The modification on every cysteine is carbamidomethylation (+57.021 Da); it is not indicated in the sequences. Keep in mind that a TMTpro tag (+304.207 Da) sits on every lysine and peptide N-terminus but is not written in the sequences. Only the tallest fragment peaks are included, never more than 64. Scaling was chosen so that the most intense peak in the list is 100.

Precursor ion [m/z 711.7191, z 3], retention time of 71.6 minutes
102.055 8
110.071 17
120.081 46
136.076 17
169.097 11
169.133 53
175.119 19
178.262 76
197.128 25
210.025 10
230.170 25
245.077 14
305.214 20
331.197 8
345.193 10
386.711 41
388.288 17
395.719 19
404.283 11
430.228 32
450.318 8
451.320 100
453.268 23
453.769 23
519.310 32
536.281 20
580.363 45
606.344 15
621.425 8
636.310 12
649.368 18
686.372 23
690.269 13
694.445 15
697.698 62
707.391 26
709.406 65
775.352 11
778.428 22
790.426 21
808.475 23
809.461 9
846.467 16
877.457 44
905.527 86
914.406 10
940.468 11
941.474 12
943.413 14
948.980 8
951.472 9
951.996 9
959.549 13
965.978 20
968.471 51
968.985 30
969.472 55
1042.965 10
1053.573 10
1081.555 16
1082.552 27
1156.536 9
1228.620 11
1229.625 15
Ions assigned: y1 = 451.320; y2 = 580.363; y3 = 709.406; y4 = 808.475; y5 = 905.527; y5++ = 453.268; b1 = 404.283; b2 = 519.310; b3 = 606.344; b4 = 707.391; b6 = 968.471; b7 = 1081.555; b8 = 1228.620; b5-H2O = 790.426; a6 = 940.468; immonium E = 102.055; immonium F = 120.081; cleaved tag = 305.214; y5++ 13C = 453.769; a6 13C = 941.474; b6 13C = 969.472; b8 13C = 1229.625
First choice: VDSTTCLFPVEEK 0.99
Modifications: only the fixed ones; Molecular formula: C82[13C]14H155N17[15N]4O30S; Calculated monoisotopic mass: 2132.1321 Da; Matched intensity: 46%; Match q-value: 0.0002; Organism: Mus musculus

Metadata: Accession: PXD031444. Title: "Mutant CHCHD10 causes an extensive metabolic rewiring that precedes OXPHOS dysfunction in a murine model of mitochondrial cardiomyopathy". The sample comes from Mus musculus. Sample conditions: material: heart. Peptides were produced with trypsin as the protease. Fragment spectra were generated by HCD and measured on Orbitrap Fusion Lumos.